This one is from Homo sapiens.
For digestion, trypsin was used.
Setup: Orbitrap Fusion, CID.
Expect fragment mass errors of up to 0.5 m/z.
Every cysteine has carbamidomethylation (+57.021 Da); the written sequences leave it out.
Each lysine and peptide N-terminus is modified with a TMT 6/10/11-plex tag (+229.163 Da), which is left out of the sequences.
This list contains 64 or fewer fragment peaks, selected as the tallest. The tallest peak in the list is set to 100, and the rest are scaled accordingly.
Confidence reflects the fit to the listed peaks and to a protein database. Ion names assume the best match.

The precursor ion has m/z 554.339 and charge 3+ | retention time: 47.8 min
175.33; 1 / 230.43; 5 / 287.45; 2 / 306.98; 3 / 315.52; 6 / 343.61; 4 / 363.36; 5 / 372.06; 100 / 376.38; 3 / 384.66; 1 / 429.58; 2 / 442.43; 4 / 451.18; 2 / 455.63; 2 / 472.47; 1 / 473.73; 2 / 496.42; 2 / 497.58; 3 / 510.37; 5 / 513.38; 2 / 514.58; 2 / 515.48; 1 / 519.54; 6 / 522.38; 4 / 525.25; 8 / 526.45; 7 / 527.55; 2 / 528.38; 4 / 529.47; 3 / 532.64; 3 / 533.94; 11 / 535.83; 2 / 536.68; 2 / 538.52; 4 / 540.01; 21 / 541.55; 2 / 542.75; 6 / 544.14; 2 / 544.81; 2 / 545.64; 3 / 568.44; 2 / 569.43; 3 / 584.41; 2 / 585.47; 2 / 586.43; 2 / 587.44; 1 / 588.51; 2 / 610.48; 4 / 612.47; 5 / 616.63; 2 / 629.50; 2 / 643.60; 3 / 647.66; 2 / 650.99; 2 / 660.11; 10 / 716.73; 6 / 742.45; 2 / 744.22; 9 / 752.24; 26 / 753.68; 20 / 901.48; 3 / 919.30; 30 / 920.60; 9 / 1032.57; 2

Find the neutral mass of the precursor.
By the relation M = (m/z − 1.00728) × 3, M is 1659.995 Da.

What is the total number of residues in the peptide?
11 residues long.

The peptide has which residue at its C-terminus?
Arginine (R)

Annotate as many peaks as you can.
{"y2 +KR": 532.64, "y4++ +LP": 372.06, "y9++": 610.48, "y10++ +V": 660.11, "b2 +LV": 442.43, "b7": 919.30, "b10++ +LPK": 744.22, "y3-NH3": 612.47}

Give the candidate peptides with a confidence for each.
LVSSTSDLPKR
Confidence: high

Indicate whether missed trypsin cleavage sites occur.
1 in total, after K10.

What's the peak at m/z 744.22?
The peak at m/z 744.22 is assigned to b10++, which represents the first 10 residues (LVSSTSDLPK), charge 2+.